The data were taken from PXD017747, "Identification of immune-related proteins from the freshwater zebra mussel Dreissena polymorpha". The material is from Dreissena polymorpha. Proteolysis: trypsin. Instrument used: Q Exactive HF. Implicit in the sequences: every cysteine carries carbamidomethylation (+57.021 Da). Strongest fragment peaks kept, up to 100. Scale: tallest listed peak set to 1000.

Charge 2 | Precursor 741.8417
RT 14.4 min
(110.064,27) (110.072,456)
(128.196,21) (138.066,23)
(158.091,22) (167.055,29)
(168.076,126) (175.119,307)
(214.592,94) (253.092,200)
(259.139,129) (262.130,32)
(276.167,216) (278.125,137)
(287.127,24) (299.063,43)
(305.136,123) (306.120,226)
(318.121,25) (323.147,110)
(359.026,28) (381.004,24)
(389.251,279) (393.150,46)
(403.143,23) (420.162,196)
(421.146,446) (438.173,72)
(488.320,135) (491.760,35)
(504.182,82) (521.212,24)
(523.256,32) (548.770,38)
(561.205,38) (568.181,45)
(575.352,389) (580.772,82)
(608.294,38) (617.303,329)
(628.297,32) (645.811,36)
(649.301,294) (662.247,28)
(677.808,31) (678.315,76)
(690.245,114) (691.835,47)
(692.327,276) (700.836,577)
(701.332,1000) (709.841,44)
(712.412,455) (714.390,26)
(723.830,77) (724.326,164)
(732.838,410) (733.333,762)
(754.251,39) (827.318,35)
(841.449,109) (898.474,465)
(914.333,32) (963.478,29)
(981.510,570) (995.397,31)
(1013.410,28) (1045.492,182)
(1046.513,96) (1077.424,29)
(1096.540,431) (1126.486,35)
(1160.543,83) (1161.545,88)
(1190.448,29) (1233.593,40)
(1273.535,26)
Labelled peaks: 175.119 -> y1+; 276.167 -> y2+; 389.251 -> y3+; 488.320 -> y4+; 575.352 -> y5+; 712.412 -> y6+; 841.449 -> y7+; 898.474 -> y8+; 523.256 -> y9++; 1160.543 -> y10+; 580.772 -> y10++; 649.301 -> y11++; 677.808 -> y12++; 323.147 -> b3+; 438.173 -> b4+; 259.139 -> y2-NH3+; 981.510 -> y9-CH4SO+; 1096.540 -> y10-CH4SO+; 548.770 -> y10-CH4SO++; 1233.593 -> y11-CH4SO+; 617.303 -> y11-CH4SO++; 645.811 -> y12-CH4SO++; 168.076 -> b2-H2O+; 305.136 -> b3-H2O+; 306.120 -> b3-NH3+; 420.162 -> b4-H2O+; 421.146 -> b4-NH3+; 521.212 -> b5-CH4SO+; 568.181 -> b5-NH3+; 754.251 -> b7-NH3+; 158.091 -> a2+; 709.841 -> p-CH4SO++; 732.838 -> p-H2O++; 733.333 -> p-NH3++; 253.092 -> internal HD; 110.072 -> H immonium; 1161.545 -> y10+ isotope
Suggested sequence: QGHDM(+15.99)GEHSVITR
Confidence: 99%
Calculated monoisotopic mass: 1481.6681 Da
Explained intensity: 68%
Cleavages seen: 12 of 12
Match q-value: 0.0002
Species: Dreissena polymorpha
Observed mass: 1481.669 Da